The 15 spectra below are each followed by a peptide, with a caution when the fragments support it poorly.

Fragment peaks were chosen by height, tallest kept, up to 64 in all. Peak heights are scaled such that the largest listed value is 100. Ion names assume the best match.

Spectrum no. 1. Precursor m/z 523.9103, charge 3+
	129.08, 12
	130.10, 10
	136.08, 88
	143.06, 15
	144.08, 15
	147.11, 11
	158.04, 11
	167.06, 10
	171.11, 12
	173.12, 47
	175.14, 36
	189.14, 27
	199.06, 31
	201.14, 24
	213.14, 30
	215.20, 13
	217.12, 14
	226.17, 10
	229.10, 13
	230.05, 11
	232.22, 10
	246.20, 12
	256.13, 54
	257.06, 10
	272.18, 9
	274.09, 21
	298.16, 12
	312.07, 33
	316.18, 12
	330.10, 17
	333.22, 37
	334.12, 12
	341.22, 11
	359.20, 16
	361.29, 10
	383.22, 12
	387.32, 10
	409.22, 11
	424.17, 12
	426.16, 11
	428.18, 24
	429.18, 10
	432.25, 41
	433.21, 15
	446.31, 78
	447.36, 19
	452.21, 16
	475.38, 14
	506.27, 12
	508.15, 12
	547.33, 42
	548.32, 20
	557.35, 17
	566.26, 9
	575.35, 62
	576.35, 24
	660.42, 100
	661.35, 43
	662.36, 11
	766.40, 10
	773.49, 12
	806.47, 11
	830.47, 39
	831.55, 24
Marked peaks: none made
Peptide candidates: no reliable match
Neutral mass: 1568.709 Da

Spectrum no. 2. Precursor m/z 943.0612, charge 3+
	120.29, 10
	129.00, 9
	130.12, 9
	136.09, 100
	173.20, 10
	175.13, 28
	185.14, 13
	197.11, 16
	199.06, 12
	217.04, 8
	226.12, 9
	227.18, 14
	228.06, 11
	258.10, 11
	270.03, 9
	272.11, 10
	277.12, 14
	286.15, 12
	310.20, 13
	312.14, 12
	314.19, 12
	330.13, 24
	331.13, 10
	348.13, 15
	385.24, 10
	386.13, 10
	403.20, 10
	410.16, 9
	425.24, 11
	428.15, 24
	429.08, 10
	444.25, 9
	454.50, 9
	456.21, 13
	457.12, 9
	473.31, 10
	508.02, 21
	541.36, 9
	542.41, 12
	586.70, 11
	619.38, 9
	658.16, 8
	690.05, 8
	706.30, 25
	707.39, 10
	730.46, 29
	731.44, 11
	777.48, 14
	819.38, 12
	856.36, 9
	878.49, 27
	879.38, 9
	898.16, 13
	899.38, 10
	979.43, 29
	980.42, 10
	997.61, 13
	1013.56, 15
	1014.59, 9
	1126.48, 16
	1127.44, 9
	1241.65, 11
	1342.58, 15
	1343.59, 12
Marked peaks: none made
Peptide candidates: no peptide assigned
Neutral mass: 2826.162 Da

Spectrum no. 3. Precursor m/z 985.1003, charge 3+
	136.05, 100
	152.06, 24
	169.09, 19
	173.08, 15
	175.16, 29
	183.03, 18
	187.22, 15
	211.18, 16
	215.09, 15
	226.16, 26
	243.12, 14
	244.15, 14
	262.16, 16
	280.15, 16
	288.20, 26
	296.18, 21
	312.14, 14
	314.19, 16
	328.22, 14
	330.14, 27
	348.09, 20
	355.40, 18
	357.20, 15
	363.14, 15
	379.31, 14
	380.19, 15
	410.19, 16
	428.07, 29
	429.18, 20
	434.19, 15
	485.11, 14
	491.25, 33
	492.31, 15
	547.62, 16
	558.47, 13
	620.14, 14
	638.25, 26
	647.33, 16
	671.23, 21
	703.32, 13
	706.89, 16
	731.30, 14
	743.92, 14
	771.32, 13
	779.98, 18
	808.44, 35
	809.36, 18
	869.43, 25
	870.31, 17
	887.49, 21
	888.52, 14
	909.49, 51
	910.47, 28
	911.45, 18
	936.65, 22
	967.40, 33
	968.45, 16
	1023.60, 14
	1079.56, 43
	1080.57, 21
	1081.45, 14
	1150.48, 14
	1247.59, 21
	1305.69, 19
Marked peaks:
y1	175.16
y3	363.14
y4	434.19
y5	491.25
y8	808.44
y9	909.49
y11	1079.56
y12	1150.48
y13	1247.59
b2	211.18
b3-H3PO4	280.15
b4-H3PO4	379.31
y8 isotope	809.36
y9 isotope	910.47
y11 isotope	1080.57
Peptide candidates: {"LPS[Phospho]VSDENENQLAGDGPAGLTTSEGAMGR": "uncertain, 55%", "LPSVS[Phospho]DENENQLAGDGPAGLTTSEGAMGR": "uncertain, 40%"}
Positional isomers that this scan does not fully resolve.
Neutral mass: 2952.279 Da

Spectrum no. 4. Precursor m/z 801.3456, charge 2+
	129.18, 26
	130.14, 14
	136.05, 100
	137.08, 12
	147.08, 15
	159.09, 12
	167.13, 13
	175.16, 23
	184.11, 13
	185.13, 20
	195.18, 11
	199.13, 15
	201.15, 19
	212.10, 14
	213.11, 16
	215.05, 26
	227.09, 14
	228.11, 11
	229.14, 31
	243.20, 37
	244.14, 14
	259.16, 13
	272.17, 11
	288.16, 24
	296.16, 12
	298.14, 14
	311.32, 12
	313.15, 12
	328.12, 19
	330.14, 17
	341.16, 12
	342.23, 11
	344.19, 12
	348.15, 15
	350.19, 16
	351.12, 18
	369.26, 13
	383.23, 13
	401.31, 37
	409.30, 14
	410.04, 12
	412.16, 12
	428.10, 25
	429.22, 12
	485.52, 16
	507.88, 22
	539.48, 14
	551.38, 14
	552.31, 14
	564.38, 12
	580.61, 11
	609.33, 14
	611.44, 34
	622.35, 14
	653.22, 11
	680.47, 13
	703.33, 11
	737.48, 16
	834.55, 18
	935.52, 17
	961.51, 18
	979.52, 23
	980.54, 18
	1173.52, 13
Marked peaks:
y1	175.16
y3	401.31
y5	611.44
y8	980.54
y9++	539.48
b2	243.20
b3	344.19
b5	622.35
y3-H2O	383.23
y6-H3PO4	680.47
y9-H3PO4	979.52
a10	1173.52
Peptide candidates: {"LETT[Phospho]PTTS[Phospho]PLPER": "probable, 85%", "LETT[Phospho]PTT[Phospho]SPLPER": "outside chance, 5%", "LETT[Phospho]PT[Phospho]TSPLPER": "outside chance, 5%"}
Positional isomers that this scan does not fully resolve.
Molecular formula: C62H106N16O29P2
Calculated monoisotopic mass: 1600.6787 Da
Explained intensity: 22%
Backbone bonds with an ion: 7 of 12
Neutral mass: 1600.677 Da
Order taken from the database: L1-E2, T6-S8, P9-L10, P11-E12

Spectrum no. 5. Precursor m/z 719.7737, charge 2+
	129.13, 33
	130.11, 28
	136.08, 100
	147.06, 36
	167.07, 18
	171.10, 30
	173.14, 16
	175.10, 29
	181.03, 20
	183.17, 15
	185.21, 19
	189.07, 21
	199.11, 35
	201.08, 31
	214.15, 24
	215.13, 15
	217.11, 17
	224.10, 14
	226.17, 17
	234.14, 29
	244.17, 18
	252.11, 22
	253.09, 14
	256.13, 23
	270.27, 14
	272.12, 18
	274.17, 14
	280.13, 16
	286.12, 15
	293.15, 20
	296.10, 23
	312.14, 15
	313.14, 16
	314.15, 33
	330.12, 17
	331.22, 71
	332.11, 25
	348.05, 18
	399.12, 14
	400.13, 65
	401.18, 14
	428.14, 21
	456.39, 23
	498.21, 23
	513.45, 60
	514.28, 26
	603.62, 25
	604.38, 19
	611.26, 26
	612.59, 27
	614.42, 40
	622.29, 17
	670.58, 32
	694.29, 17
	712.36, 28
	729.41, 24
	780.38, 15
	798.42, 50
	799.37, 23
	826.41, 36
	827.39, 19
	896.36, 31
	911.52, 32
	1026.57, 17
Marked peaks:
y1	147.06
y2	234.14
y3	331.22
y4	498.21
y5	611.26
y6	712.36
y7	827.39
b2	217.11
b3	332.11
y1-H2O	129.13
y3-H2O	313.14
y4-H3PO4	400.13
y5-H3PO4	513.45
y6-H3PO4	614.42
y6-H2O	694.29
y7-H3PO4	729.41
y8-H3PO4	896.36
b2-H2O	199.11
a2	189.07
b3-H2O or y3-NH3	314.15
prec-H3PO4++	670.58
y4-H3PO4 isotope	401.18
Peptide candidates: {"ESDLS[Phospho]DTLS[Phospho]PSK": "probable, 95%"}
Molecular formula: C52H89N13O30P2
Calculated monoisotopic mass: 1437.5314 Da
Explained intensity: 42%
Backbone bonds with an ion: 9 of 11
Neutral mass: 1437.533 Da
Order taken from the database: E1-S2, L4-S5

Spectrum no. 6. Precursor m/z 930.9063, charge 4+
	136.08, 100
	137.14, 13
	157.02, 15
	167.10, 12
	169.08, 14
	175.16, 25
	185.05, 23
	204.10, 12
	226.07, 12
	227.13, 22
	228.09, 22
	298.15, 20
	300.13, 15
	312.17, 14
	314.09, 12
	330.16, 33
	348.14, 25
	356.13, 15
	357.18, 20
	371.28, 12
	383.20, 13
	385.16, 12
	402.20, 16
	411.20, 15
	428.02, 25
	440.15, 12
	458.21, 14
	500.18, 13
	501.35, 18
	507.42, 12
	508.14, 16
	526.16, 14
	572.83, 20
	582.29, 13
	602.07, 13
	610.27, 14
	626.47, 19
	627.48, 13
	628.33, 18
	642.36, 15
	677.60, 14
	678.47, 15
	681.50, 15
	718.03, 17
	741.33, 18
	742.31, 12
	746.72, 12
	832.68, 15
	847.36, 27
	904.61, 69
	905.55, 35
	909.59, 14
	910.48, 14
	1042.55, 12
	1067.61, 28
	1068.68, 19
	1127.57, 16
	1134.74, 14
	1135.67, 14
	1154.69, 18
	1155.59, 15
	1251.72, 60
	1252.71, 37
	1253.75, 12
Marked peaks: none made
Peptide candidates: none found
Neutral mass: 3719.596 Da

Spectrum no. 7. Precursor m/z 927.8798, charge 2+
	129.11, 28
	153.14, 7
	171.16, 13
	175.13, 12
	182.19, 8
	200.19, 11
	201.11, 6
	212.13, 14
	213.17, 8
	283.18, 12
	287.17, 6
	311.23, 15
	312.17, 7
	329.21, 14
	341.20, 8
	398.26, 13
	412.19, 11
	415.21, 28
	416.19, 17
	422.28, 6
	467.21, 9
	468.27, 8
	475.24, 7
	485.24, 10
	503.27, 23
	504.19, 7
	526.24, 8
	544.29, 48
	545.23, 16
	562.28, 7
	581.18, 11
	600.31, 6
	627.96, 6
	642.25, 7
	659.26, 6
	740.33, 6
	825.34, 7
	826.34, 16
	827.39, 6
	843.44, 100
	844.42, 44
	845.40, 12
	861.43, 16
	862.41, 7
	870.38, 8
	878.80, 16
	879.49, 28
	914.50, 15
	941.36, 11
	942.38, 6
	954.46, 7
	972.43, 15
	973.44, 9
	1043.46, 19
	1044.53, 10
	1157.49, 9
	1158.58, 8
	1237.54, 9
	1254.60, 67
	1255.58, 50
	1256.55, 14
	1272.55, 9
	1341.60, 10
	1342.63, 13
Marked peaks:
y1	175.13
y5	642.25
y8	941.36
b2	200.19
b3	329.21
b5	503.27
b6	600.31
b9	914.50
b13	1342.63
y4-H3PO4	415.21
y5-H3PO4	544.29
y6-H3PO4	659.26
y6-NH3	740.33
y7-H2O	826.34
y8-H3PO4	843.44
y8-H3PO4++	422.28
y9-H3PO4	972.43
y10-H3PO4	1043.46
y10-H2O++	562.28
y11-H3PO4	1157.49
y11-H2O	1237.54
y12-H3PO4	1254.60
y12-H3PO4++	627.96
y13-H3PO4	1341.60
b2-H2O	182.19
b3-H2O	311.23
b4-H2O	398.26
b5-H2O	485.24
a5	475.24
prec-H3PO4++	878.80
b5 isotope	504.19
y5-H3PO4 isotope	545.23
y8 isotope	942.38
y9-H3PO4 isotope	973.44
y10-H3PO4 isotope	1044.53
Peptide candidates: {"KAESSPNAEPSDEGNS[Phospho]R": "secure, 98%"}
Molecular formula: C69H112N23O35P
Calculated monoisotopic mass: 1853.7429 Da
Explained intensity: 60%
Backbone bonds with an ion: 8 of 16
Neutral mass: 1853.745 Da
Order taken from the database: K1-A2, N7-E9, P10-D12, G14-S16

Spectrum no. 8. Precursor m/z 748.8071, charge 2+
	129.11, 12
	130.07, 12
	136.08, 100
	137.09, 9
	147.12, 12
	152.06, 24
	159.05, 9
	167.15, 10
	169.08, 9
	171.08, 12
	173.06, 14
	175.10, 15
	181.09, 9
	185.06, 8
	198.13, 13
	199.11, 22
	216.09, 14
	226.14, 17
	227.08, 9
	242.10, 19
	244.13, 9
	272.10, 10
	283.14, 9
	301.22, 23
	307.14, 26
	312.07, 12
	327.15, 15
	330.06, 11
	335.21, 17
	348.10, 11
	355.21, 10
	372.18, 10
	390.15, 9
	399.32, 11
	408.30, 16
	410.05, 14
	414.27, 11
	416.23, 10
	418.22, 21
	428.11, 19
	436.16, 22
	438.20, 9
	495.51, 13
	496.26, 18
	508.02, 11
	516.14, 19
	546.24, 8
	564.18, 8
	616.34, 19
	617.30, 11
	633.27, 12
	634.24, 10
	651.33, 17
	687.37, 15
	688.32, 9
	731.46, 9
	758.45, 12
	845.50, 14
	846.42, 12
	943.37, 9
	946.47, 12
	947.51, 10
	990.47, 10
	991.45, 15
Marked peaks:
y1	175.10
y3	399.32
y9	943.37
b2	173.06
y2-H3PO4	244.13
y3-H3PO4	301.22
y4-H3PO4	416.23
y6-H3PO4	616.34
y7-H3PO4	687.37
y8-H3PO4	758.45
y9-H3PO4	845.50
y10-H3PO4	946.47
b3-H3PO4	242.10
b4-H3PO4	355.21
a3	312.07
y7-H3PO4 isotope	688.32
Peptide candidates: {"TAS[Phospho]LTSAASIDGS[Phospho]R": "probable, 90%"}
Molecular formula: C53H95N17O29P2
Calculated monoisotopic mass: 1495.5957 Da
Explained intensity: 23%
Backbone bonds with an ion: 4 of 13
Neutral mass: 1495.600 Da
Order taken from the database: T1-A2, S3-T5, S6-D11, G12-S13

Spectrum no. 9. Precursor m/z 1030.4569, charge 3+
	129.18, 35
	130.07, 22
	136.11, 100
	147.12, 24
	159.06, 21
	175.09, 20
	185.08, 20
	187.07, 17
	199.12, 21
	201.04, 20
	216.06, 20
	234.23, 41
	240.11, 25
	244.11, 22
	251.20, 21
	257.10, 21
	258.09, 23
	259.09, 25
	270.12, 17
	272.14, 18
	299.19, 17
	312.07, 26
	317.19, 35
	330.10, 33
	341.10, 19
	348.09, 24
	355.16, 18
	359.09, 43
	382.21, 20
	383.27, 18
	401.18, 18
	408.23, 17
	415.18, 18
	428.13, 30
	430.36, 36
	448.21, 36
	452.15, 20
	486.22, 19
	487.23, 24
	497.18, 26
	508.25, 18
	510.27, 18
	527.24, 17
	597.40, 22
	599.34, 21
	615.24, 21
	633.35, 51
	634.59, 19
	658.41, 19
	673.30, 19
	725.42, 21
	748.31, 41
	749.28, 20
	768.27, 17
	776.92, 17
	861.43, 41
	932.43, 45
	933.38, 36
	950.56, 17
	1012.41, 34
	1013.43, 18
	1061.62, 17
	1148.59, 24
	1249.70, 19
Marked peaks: none made
Peptide candidates: no peptide assigned
Neutral mass: 3088.349 Da

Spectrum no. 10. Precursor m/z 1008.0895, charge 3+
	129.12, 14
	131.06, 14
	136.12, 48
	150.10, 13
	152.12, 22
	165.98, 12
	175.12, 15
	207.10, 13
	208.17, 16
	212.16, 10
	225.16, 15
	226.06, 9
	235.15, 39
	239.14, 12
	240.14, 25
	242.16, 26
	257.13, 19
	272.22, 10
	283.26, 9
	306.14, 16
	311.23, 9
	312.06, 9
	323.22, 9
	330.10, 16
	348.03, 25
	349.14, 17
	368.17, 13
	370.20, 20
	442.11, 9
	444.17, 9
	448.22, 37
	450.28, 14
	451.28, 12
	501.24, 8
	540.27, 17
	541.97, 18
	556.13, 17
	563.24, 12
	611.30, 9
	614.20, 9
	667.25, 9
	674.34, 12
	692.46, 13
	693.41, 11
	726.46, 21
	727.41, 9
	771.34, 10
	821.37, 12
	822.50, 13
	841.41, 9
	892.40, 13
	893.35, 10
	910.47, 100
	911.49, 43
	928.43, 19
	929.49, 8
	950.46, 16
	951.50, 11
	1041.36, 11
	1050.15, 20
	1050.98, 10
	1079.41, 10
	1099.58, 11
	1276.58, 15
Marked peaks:
y1	175.12
y3	349.14
y4	448.22
y5	563.24
y6	692.46
y7	821.37
y8	950.46
y9	1079.41
y9++	540.27
b2	242.16
b3	370.20
y6-H2O	674.34
y11-H3PO4	1276.58
y18-H3PO4++ or y17++	1050.15
y8 isotope	951.50
Peptide candidates: {"IQQQAGTVPHSQEEDS[Phospho]QEEEEDVSSR": "uncertain, 60%", "IQQQAGTVPHS[Phospho]QEEDSQEEEEDVSSR": "outside chance, 35%"}
Positional isomers that this scan does not fully resolve.
Neutral mass: 3021.247 Da

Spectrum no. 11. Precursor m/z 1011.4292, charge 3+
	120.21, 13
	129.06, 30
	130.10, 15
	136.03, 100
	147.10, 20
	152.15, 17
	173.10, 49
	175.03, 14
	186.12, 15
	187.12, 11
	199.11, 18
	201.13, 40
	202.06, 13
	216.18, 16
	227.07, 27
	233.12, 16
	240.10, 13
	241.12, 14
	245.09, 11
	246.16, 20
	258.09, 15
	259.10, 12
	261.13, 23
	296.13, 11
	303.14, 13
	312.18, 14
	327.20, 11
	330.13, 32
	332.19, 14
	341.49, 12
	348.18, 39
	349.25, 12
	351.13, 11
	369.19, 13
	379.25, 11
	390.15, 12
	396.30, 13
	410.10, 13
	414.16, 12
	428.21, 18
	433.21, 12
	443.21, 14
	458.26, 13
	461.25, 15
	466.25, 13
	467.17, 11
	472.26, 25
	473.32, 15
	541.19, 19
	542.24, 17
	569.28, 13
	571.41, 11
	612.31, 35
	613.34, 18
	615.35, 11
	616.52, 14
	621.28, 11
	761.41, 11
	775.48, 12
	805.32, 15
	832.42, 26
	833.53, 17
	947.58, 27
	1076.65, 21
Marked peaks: none made
Peptide candidates: no peptide assigned
Neutral mass: 3031.266 Da

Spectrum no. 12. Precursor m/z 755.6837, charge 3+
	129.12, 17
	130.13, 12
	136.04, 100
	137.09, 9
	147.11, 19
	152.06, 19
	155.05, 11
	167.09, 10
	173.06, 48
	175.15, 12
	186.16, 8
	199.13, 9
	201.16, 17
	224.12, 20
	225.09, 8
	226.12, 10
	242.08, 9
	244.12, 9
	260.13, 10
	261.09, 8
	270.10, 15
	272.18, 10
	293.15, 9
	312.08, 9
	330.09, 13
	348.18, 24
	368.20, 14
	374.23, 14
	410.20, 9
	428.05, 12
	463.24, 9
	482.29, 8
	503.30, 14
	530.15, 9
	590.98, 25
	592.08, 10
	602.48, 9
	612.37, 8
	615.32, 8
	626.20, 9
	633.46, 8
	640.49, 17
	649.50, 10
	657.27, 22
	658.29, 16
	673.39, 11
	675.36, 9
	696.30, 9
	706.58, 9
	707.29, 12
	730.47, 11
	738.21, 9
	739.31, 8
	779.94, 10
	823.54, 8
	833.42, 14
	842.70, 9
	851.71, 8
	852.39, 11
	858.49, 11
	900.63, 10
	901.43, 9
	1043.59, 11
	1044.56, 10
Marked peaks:
y1	147.11
y2	260.13
y3	374.23
y4	503.30
y5	602.48
y6	673.39
y8	858.49
y10	1043.59
y11++	590.98
b2	201.16
b3	368.20
b12++	640.49
y1-H2O	129.12
y14-H3PO4++	730.47
b3-H3PO4	270.10
a2	173.06
Peptide candidates: {"TVS[Phospho]PGSVS[Phospho]PIHGQGQAVENLK": "probable, 90%", "TVS[Phospho]PGS[Phospho]VSPIHGQGQAVENLK": "outside chance, 5%"}
Positional isomers that this scan does not fully resolve.
Molecular formula: C90H151N27O37P2
Calculated monoisotopic mass: 2264.0239 Da
Explained intensity: 31%
Backbone bonds with an ion: 12 of 20
Neutral mass: 2264.029 Da
Order taken from the database: T1-V2, P4-I10, G14-Q15

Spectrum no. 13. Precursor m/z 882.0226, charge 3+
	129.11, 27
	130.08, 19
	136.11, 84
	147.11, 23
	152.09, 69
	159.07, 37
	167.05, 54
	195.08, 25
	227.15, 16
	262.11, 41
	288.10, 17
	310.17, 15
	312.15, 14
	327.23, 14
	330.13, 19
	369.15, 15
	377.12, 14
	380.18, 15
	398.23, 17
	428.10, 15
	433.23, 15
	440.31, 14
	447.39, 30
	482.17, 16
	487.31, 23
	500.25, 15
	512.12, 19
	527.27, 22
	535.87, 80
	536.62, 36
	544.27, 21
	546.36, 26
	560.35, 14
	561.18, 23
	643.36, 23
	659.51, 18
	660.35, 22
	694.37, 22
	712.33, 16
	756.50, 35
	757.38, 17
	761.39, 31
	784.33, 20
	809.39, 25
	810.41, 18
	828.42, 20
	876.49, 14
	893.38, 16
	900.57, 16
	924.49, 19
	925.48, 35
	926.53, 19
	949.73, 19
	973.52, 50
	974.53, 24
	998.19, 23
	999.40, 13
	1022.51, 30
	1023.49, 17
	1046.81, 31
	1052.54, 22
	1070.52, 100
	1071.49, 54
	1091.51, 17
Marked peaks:
y1	147.11
y2	262.11
y3	377.12
y5++	330.13
y18++	1046.81
b2	159.07
b3	288.10
b16++	893.38
y1-H2O	129.11
y5-H3PO4	561.18
y6-H3PO4	660.35
y7-H3PO4	761.39
y9-H3PO4	973.52
y10-H3PO4	1070.52
y16++ or y17-H3PO4++	949.73
Peptide candidates: {"TGEPS[Phospho]PPHDVLHEPPDTVS[Phospho]DDDK": "probable, 95%"}
Molecular formula: C105H160N28O48P2
Calculated monoisotopic mass: 2643.0415 Da
Explained intensity: 28%
Backbone bonds with an ion: 8 of 22
Neutral mass: 2643.046 Da
Order taken from the database: T1-G2, P4-S5, P6-D16, T17-V18, S19-D20

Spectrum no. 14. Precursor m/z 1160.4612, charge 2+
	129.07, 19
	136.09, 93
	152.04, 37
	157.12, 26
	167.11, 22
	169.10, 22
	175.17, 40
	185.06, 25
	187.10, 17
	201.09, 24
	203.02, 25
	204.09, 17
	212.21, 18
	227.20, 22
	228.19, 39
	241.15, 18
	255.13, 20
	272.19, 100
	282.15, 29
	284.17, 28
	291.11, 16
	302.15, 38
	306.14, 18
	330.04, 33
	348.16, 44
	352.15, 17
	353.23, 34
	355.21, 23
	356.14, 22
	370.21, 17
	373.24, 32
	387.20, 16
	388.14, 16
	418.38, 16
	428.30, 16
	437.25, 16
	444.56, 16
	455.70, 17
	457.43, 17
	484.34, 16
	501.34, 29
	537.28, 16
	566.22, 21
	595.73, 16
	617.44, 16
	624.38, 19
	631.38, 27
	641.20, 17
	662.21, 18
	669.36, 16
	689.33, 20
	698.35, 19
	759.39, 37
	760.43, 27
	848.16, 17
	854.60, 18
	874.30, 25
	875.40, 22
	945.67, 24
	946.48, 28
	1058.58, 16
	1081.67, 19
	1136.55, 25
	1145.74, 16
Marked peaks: none made
Peptide candidates: no confident match
Neutral mass: 2318.908 Da

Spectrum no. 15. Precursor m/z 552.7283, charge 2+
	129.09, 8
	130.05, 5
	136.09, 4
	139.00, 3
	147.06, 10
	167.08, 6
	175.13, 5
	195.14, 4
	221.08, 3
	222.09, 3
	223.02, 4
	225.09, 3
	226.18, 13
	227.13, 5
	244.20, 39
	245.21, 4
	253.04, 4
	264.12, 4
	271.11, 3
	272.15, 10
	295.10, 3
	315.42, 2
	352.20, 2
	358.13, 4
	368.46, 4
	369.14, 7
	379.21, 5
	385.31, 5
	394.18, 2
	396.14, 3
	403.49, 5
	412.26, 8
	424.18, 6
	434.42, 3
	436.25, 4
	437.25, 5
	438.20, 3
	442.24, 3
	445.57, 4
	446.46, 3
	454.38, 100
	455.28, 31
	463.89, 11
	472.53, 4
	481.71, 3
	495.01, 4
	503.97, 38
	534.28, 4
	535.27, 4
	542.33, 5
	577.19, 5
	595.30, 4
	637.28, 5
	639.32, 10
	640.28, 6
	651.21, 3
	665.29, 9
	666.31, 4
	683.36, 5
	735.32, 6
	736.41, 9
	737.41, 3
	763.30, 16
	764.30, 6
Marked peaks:
y1	147.06
y2	244.20
y4	412.26
y1-H2O	129.09
y7-H3PO4	683.36
b5-H3PO4	595.30
a5	665.29
b2-H3PO4 or y2-H2O	226.18
b7-H3PO4 or y7-H2O	763.30
prec-H3PO4++	503.97
Peptide candidates: {"S[Phospho]RSTT[Phospho]PAPK": "favoured, 70%", "S[Phospho]RS[Phospho]TTPAPK": "outside chance, 15%", "S[Phospho]RST[Phospho]TPAPK": "outside chance, 15%"}
Positional isomers that this scan does not fully resolve.
Neutral mass: 1103.442 Da

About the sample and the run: The biological material was derived from Mus musculus. The instrument used was Orbitrap Fusion Lumos. Fragments were measured at unit resolution, so match them within 0.5 m/z.